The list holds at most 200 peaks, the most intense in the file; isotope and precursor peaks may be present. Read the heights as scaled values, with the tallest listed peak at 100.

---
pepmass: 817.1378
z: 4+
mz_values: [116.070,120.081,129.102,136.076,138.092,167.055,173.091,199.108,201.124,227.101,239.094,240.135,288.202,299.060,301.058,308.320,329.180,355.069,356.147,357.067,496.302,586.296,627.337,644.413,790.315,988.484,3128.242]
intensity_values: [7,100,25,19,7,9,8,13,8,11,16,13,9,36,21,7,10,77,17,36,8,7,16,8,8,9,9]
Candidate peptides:
#1 EKAPDIEFAATTDPEEAFTDVDFVMAHIR (0.60)
Neutral mass: 3264.522 Da
Annotated peaks: 288.202 (y_2); 496.302 (y_4); 627.337 (y_5); 329.180 (b_3); 240.135 (b_2-H2O); 120.081 (imm. F)

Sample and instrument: Sample species: Bacillus subtilis subsp. subtilis str. 168. The protein sample was treated with trypsin for digestion. Instrument used: Q Exactive.